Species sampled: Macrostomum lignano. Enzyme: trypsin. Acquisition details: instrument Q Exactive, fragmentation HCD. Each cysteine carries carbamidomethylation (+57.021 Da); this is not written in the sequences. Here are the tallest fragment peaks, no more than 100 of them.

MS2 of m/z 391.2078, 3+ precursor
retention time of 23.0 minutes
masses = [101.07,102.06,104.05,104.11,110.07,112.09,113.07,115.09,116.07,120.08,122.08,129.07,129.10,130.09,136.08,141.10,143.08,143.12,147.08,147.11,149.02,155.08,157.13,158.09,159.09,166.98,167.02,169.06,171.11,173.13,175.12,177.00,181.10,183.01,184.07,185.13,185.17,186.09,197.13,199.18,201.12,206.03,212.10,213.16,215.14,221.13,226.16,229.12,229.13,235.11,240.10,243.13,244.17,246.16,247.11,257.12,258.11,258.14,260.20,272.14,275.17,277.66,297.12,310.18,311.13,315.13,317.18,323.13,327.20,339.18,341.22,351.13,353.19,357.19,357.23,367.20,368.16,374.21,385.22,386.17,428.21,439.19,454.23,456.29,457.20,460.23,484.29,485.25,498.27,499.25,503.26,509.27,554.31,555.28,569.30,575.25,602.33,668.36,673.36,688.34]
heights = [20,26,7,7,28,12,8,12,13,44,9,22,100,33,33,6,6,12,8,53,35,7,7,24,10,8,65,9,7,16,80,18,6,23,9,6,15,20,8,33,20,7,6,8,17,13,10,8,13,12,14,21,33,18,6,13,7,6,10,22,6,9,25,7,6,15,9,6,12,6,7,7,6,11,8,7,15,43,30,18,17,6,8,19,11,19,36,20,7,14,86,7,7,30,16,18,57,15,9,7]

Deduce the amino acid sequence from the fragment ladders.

The precursor at m/z 391.2078 with charge 3+ has a neutral mass of 1170.602 Da.

y fragments, read from the C-terminus, starting with one water and one proton (19.018):
y1 175.12: +156.10 = R
y2 246.16: +71.04 = A
y3 374.21: +128.05 = Q
y4 503.26: +129.05 = E
y5 602.33: +99.07 = V
y6 673.36: +71.03 = A
Subtracting the last y ion from MH+: 498.25 = a gap of unknown composition

b series from the N-terminal end, starting value H+ (1.007):
b2 243.13: +242.12 = possibly E + L/I, or K + N
b4 428.21: +185.08 = possibly A + N, or G + Q
b5 499.25: +71.04 = A

So far the sequence reads [242.12 Da][185.08 Da]AAVEQAR, with masses in place of the unread parts.

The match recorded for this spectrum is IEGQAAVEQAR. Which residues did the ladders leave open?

242.12 = IE (calculated 242.127)
185.08 = GQ (calculated 185.080)
Calculated mass 1170.599 Da; observed 1170.602 Da.

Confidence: confident, 99%
Peak identities:
  101.07 Imm-Q
  102.06 Imm-E
  112.09 Imm-R-NH3
  158.09 y(1)-NH3
  175.12 y(1)
  215.14 a(2)
  229.13 y(2)-NH3
  243.13 b(2)
  246.16 y(2)
  257.12 internal GQA
  297.12 internal EGQ-H2O
  315.13 internal EGQ
  357.19 y(3)-NH3
  374.21 y(3)
  386.17 internal EGQA
  428.21 b(4)
  485.25 y(4)-H2O
  499.25 b(5)
  503.26 y(4)
  602.33 y(5)
  673.36 y(6)